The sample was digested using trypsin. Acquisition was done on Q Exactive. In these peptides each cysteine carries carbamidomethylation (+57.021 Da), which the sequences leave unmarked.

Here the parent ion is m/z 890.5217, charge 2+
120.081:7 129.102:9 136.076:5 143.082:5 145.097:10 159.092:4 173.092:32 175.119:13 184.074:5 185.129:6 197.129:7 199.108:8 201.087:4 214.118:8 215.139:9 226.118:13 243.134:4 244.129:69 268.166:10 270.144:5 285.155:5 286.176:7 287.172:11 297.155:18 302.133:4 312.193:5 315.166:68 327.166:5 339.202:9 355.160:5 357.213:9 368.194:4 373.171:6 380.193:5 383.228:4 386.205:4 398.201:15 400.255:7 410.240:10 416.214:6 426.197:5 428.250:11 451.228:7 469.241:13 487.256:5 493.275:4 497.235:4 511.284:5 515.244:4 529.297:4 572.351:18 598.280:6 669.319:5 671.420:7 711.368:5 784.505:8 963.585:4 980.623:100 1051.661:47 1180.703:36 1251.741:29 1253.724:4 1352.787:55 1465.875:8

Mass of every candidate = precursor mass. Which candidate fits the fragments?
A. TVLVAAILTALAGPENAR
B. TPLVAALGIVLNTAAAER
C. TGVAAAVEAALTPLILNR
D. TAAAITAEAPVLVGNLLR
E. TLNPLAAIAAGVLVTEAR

Answer: D

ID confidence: 99%
What each peak is: internal AA (143.082), a2+ (145.097), b2+ (173.092), y1+ (175.119), internal AI (185.129), internal PV (197.129), internal AE (201.087), internal AAA (214.118), internal IT (215.139), b3-H2O+ (226.118), b3+ (244.129), internal APV (268.166), internal GNL (285.155), internal AIT (286.176), a4+ (287.172), b4-H2O+ (297.155), internal TAE (302.133), b4+ (315.166), internal AAIT (357.213), internal TAEA (373.171), a5+ (400.255), b5-H2O+ (410.240), b5+ (428.250), b6-H2O+ (511.284), b6+ (529.297), y5+ (572.351), y6+ (671.420), b8-H2O+ (711.368), y7+ (784.505), y9+ (980.623), y10+ (1051.661), y11+ (1180.703), y12+ (1251.741), y13+ (1352.787), y14+ (1465.875)